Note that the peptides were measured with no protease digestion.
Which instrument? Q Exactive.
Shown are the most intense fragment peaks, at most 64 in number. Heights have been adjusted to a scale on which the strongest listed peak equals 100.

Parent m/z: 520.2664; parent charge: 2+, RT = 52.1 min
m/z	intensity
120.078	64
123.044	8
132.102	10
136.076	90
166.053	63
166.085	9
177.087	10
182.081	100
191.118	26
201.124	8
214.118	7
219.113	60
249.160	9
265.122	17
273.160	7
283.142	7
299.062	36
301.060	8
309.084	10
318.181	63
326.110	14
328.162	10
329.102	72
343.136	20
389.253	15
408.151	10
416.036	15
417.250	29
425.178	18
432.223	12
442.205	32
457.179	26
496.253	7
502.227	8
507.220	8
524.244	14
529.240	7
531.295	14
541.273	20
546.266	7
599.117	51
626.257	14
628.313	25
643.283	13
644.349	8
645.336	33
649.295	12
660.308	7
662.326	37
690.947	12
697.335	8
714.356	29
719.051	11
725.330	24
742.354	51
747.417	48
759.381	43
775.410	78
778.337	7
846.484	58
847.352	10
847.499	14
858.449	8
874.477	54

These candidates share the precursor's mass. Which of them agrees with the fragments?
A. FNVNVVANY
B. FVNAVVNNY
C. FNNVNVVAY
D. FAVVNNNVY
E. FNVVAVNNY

The answer is D. Match counts for b and y ions: 2 for A, 4 for B, 2 for C, 8 for D and 3 for E.

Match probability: 99%
Peak labels:
ion	m/z
imm. Y	136.076
y1	182.081
a2	191.118
b2	219.113
b3	318.181
int. VNN	328.162
int. NNN	343.136
a4	389.253
b4	417.250
int. VNNN	442.205
b5	531.295
b6-NH3	628.313
b6	645.336
b7-NH3	742.354
b7	759.381
b8	858.449